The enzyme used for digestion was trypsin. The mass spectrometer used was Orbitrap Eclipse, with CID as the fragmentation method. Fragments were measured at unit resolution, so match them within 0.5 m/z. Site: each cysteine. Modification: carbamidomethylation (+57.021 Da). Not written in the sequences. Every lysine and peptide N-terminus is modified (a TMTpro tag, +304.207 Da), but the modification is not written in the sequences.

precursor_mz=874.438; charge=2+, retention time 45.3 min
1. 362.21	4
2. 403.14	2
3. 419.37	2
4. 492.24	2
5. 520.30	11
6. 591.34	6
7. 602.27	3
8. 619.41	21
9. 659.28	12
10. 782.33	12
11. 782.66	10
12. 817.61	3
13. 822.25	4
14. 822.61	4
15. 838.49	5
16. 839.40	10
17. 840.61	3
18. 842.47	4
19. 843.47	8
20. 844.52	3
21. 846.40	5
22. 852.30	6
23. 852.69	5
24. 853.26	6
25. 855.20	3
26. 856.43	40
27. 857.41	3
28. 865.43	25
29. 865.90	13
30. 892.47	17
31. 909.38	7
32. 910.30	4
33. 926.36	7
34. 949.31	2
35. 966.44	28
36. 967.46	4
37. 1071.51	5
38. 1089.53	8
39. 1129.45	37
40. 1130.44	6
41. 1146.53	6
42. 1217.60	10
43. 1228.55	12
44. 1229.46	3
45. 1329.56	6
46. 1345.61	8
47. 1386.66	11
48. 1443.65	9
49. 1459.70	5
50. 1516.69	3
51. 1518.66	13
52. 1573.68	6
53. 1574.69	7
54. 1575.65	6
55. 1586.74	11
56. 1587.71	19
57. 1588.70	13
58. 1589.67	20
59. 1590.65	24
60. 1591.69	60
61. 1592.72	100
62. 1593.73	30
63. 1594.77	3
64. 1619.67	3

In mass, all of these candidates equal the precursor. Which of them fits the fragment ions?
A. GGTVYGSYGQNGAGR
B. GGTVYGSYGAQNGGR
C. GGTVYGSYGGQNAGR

Option B, GGTVYGSYGAQNGGR.

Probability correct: 99%
Assignments:
- b(1), 362.21
- y(4), 403.14
- b(2), 419.37
- a(3), 492.24
- b(3), 520.30
- a(4), 591.34
- y(6), 602.27
- b(4), 619.41
- y(7), 659.28
- b(5), 782.33
- b(6), 839.40
- precursor-H2O++, 865.43
- y(9)-NH3, 892.47
- y(9), 909.38
- y(9) 13C, 910.30
- b(7), 926.36
- y(10)-NH3, 949.31
- y(10), 966.44
- y(10) 13C, 967.46
- b(8)-H2O, 1071.51
- b(8), 1089.53
- y(11), 1129.45
- y(11) 13C, 1130.44
- b(9), 1146.53
- b(10), 1217.60
- y(12), 1228.55
- y(12) 13C, 1229.46
- y(13), 1329.56
- b(11), 1345.61
- y(14), 1386.66
- b(12), 1459.70
- b(13), 1516.69
- b(14), 1573.68
- b(14) 13C, 1574.69